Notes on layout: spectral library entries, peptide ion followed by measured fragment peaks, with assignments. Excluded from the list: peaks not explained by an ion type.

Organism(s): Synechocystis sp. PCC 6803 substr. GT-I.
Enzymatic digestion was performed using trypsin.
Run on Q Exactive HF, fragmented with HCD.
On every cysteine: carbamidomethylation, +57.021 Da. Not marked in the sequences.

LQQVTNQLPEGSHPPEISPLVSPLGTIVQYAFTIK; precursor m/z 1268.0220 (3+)
2370.340/19.3 "y22"
1934.098/16.6 "y18"
1847.067/26.9 "y17"
1716.923/16.5 "y32²⁺"
1667.392/35.4 "y31²⁺"
1636.932/19.6 "y15"
1616.866/19.8 "y30²⁺"
1603.835/30.7 "b30-NH3²⁺"
1537.863/85.9 "y14"
1495.818/30.5 "y28²⁺"
1450.830/90.0 "y13"
1439.274/100.0 "y27²⁺"
1430.766/14.5 "y27-NH3²⁺"
1240.697/28.1 "y11"
1185.674/33.7 "y22²⁺"
1183.674/15.0 "y10"
1082.627/15.2 "y9"
969.541/27.5 "y8"
925.509/37.1 "b8"
908.486/27.9 "b8-NH3"
870.470/14.5 "y7"
812.427/19.8 "b7"
795.398/26.2 "b7-NH3"
742.415/18.5 "y6"
725.919/14.2 "y13²⁺"
684.367/15.9 "b6"
667.340/14.8 "b6-NH3"
579.349/14.0 "y5"
508.312/13.0 "y4"
508.214/14.0 "PEGSH internal"
469.277/30.2 "b4"
370.208/70.2 "b3"
268.166/14.7 "PLG internal"
Reliability: high